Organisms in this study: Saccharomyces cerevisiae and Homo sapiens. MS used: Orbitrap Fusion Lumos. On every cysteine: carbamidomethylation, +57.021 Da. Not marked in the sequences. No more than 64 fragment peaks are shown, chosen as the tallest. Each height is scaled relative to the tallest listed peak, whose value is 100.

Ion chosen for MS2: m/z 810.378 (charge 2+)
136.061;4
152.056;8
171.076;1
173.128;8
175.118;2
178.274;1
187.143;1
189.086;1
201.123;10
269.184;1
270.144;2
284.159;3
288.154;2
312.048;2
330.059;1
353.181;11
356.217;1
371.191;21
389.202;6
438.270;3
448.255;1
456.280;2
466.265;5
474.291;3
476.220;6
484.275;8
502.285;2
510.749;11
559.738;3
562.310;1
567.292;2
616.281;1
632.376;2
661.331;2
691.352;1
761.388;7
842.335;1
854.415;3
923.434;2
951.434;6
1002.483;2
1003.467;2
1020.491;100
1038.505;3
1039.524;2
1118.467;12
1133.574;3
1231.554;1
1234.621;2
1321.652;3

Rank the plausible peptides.
SLSTIPS(ph)YEQMKR
P(correct): 0.99

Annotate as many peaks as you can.
int ST-H2O	171.076
a2	173.128
y1	175.118
int ST	189.086
b2	201.123
b3-H2O	270.144
b3	288.154
b4-H2O	371.191
b4	389.202
a5	474.291
b5-H2O	484.275
b5	502.285
y8-H3PO4²⁺	510.749
y8²⁺	559.738
y4	562.310
y9-H3PO4²⁺	567.292
y9²⁺	616.281
y11-H3PO4²⁺	661.331
y5	691.352
p-H3PO4²⁺	761.388
y6	854.415
y7-H3PO4	923.434
y8-H3PO4	1020.491
y8	1118.467
y9-H3PO4	1133.574
y9	1231.554
y10-H3PO4	1234.621
y11-H3PO4	1321.652

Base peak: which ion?
The signal at m/z 1020.491 is annotated y8-H3PO4: the last 8 residues (PSYEQMKR), charge 1+ after loss of phosphoric acid.

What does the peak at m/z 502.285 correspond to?
It is b5 at m/z 502.285: the first 5 residues (SLSTI), charge 1+.

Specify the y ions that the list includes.
y1, y4, y5, y6, y8 and y9.

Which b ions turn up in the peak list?
b2, b3, b4 and b5.